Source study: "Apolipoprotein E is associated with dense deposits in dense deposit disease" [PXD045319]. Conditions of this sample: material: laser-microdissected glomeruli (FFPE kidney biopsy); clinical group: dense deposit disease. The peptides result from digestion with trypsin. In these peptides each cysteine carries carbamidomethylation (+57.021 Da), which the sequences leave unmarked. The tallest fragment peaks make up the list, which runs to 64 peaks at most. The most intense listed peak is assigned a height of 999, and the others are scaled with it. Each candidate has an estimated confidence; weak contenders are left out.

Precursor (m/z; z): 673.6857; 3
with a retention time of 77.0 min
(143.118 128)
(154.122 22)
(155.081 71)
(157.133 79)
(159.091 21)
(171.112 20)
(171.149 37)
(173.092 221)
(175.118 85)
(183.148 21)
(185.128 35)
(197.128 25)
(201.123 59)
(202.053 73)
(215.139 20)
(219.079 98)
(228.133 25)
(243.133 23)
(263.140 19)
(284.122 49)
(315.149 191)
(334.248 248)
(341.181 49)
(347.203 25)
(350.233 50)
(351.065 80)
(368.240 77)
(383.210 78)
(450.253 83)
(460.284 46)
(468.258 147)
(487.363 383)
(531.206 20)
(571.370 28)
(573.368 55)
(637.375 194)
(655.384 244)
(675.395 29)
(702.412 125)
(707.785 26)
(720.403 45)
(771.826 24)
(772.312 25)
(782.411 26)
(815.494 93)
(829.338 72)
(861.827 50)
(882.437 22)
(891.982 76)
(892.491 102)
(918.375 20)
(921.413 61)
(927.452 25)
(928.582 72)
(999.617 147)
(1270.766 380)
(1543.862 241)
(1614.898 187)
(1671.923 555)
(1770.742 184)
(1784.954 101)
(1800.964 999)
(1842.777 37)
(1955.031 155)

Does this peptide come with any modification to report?
Yes - oxidation on M2 and methylation on K10.

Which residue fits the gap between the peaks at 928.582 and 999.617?
It works out to 71.035, which fits alanine (A) (residue mass 71.037).

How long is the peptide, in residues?
Peptide length = 19 residues.

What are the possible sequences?
AM[Oxidation]EGAGTDEK[Methyl]ALIEILATR - 85%

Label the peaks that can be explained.
175.118 [y1], 347.203 [y3], 460.284 [y4], 573.368 [y5], 702.412 [y6], 815.494 [y7], 928.582 [y8], 999.617 [y9], 571.370 [y10++], 1270.766 [y11], 1543.862 [y14], 1614.898 [y15], 1671.923 [y16], 1800.964 [y17], 219.079 [b2], 891.982 [y17-H2O++], 155.081 [b2-CH4SO], 284.122 [b3-CH4SO], 157.133 [int AL-CO], 173.092 [int AT], 185.128 [int AL], 215.139 [int IE-CO], 243.133 [int IE], 892.491 [y17-H2O++ 13C]

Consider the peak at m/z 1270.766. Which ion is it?
m/z 1270.766 represents y11, namely the last 11 residues (EKALIEILATR), charge 1+.

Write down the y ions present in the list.
y1, y3, y4, y5, y6, y7, y8, y9, y10, y11, y14, y15, y16 and y17.